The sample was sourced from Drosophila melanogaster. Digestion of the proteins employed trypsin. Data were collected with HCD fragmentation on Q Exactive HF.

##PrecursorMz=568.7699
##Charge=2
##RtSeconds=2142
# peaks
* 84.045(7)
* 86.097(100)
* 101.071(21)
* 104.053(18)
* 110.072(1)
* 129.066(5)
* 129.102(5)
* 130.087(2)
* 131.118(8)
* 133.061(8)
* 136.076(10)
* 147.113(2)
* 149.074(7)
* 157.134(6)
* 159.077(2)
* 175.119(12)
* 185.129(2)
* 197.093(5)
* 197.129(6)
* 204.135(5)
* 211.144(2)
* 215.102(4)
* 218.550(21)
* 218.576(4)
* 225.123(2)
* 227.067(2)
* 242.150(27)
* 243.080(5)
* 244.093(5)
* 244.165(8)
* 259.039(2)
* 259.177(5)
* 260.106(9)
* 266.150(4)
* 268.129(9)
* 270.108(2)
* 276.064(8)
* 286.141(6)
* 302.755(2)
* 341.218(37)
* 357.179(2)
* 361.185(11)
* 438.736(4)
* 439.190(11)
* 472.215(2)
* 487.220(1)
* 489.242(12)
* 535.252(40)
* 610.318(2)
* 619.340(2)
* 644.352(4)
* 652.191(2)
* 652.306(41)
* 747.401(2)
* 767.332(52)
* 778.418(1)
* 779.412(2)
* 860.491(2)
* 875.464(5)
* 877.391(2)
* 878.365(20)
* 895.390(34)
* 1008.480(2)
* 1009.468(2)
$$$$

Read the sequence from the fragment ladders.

The precursor has m/z 568.7699 and charge 2+, which gives a neutral mass of 1135.525 Da.

y series from the C-terminal end, starting value H2O + H+ (19.018):
y1 175.119: +156.101 = R
y2 361.185: +186.066 = E(+57.02)
y3 489.242: +128.057 = Q
y4 652.306: +163.064 = Y
y5 767.332: +115.026 = D
y6 895.390: +128.058 = Q
y7 1008.480: +113.090 = L/I
Spacing between the final y ion and MH+: 128.05 = possibly Q, or A + G

b series (read from the N-terminus; start 1.007, a proton):
b 129.066: +128.059 = possibly Q, or A + G
b 242.150: +113.084 = L/I

Result: [gap 128.059]LQDYQE[Carbamidomethyl]R, incomplete where a mass is shown. L = Leu or Ile.

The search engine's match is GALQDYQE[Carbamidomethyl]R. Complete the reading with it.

GA weighs 128.059, for the gap of 128.059.
Whole peptide: calculated 1135.526 Da, measured 1135.525.

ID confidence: 0.90
Ion assignments:
ion	m/z
immonium L/I	86.10
y5	767.33
y4	652.31
y6	895.39
b3	242.15
a2	101.07
y6-NH3	878.37
y3	489.24
y1	175.12
y6-H2O^2	439.19
y2	361.19
immonium Y	136.08
immonium Q-NH3	84.05
internal AL-CO	157.13
internal QD	244.09
b2	129.07
y7	1008.48
internal LQD	357.18
y3-NH3	472.22
internal AL	185.13